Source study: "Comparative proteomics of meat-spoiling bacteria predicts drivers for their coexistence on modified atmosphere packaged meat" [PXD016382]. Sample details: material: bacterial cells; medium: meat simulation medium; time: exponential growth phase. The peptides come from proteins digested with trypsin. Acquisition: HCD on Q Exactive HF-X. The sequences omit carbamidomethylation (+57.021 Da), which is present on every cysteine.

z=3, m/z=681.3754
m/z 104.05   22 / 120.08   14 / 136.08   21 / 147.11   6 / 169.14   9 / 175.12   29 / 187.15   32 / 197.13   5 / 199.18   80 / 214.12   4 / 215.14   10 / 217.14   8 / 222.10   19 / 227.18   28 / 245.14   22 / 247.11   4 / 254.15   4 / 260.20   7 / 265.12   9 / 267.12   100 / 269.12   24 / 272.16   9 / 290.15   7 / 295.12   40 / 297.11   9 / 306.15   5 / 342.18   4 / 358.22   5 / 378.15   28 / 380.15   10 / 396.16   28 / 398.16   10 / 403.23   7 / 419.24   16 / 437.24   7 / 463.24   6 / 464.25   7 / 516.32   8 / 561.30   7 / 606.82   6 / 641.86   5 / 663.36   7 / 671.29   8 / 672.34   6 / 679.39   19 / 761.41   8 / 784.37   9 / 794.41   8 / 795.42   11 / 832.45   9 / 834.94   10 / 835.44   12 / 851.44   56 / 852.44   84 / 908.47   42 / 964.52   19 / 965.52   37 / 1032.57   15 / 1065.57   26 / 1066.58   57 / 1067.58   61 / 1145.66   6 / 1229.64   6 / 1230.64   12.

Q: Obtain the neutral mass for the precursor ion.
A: Taking the proton mass 1.00728 off the m/z and then multiplying by 3 gives 2041.104 Da.

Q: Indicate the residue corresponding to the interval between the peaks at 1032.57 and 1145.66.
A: Between the peaks lies a gap of 113.09, matching leucine or isoleucine (L/I), for which the residue mass is 113.08.

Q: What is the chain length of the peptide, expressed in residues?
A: A total of 19 residues.

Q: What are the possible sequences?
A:
1. LIFGEAEHISIASLGDEIK [99%]

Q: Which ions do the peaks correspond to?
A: 120.08: Imm-F, 147.11: y1, 199.18: a2, 227.18: b2, 260.20: y2, 561.30: y5, 641.86: y12(2+), 761.41: y7, 832.45: y8, 834.94: y16(2+), 835.44: y16(2+) M+1, 908.47: y17(2+), 1032.57: y10, 1145.66: y11

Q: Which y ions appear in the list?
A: y1, y2, y5, y7, y8, y10, y11, y12, y16 and y17.

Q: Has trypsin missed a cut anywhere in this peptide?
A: No, none.

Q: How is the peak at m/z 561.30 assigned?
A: m/z 561.30 is due to y5, that is, the last 5 residues (GDEIK), charge 1+.

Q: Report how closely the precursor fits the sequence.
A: The mass error is +15.3 ppm, as the calculated m/z is 681.3650.